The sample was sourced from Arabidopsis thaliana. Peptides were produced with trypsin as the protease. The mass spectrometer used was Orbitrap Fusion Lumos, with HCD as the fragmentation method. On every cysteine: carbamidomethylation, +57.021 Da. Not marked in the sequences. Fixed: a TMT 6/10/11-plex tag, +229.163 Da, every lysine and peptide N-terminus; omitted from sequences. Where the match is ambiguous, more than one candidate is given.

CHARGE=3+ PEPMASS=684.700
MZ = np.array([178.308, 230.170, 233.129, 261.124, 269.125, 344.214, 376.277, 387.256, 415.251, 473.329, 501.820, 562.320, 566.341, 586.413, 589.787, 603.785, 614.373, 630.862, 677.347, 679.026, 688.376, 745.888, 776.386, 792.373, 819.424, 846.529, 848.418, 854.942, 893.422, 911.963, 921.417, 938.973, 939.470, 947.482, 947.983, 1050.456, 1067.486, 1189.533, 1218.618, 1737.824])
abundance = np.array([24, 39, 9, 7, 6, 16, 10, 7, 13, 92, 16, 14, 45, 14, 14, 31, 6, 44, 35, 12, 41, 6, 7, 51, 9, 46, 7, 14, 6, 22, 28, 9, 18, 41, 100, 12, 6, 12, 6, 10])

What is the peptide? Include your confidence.
1) NAFDDEERPYLPK - firm

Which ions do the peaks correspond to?
230.170 tag ion | 233.129 internal PY-CO | 261.124 internal PY | 344.214 b1 | 376.277 y1 | 387.256 a2 | 415.251 b2 | 473.329 y2 | 501.820 y6 2+ | 562.320 b3 | 566.341 y7 2+ | 586.413 y3 | 603.785 b8 2+ | 630.862 y8 2+ | 677.347 b4 | 679.026 precursor-NH3 3+ | 688.376 y9 2+ | 745.888 y10 2+ | 792.373 b5 | 819.424 y11 2+ | 846.529 y5 | 854.942 y12 2+ | 893.422 a6 | 921.417 b6 | 1050.456 b7 | 1189.533 b8-NH3

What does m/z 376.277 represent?
The peak at m/z 376.277 comes from y1, that is, the last residue (K), charge 1+.

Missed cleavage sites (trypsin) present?
No missed cleavages.

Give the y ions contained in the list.
y1, y2, y3, y5, y6, y7, y8, y9, y10, y11 and y12.

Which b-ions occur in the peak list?
b1, b2, b3, b4, b5, b6, b7 and b8.